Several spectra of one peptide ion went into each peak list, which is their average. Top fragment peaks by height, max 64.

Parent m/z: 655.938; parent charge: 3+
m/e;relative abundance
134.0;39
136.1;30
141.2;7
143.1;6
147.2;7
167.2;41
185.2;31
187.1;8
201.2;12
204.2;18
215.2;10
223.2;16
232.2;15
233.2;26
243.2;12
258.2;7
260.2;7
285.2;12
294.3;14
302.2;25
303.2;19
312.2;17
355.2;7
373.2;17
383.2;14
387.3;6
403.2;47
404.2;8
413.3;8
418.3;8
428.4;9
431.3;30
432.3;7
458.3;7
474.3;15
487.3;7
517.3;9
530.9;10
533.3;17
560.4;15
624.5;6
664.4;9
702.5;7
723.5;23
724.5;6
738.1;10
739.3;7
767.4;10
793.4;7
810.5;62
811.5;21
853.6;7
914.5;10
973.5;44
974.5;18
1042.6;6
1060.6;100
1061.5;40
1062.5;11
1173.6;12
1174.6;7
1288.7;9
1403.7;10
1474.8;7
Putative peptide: EMC[+57.0215]AADDISYSYEHFK, probability 99%
Modified residues: carbamidomethylation on C3
Chemical formula: C85H120N20O30S2
Calculated monoisotopic mass: 1964.7921 Da
Share of listed intensity explained: 59%
Backbone bonds with an ion: 13 of 15
Peak annotations:
imm. Y: 136.1
y1: 147.2
a2: 233.2
b2-H2O: 243.2
y2: 294.3
b3-H2O: 403.2
b3-H2O 13C: 404.2
y3-H2O: 413.3
y3: 431.3
y3 13C: 432.3
b4-H2O: 474.3
y7++: 487.3
y8++: 530.9
y4: 560.4
y11++: 702.5
y5: 723.5
y5 13C: 724.5
y12++: 738.1
b7: 793.4
y6: 810.5
y6 13C: 811.5
y14++: 853.6
y7: 973.5
y7 13C: 974.5
y8-H2O: 1042.6
y8: 1060.6
y8 13C: 1061.5
y9: 1173.6
y9 13C: 1174.6
y10: 1288.7
y11: 1403.7
y12: 1474.8

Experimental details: Source species: Zea mays. Which fragmentation method? HCD. Fragment masses are of low resolution, good to about 0.5 m/z.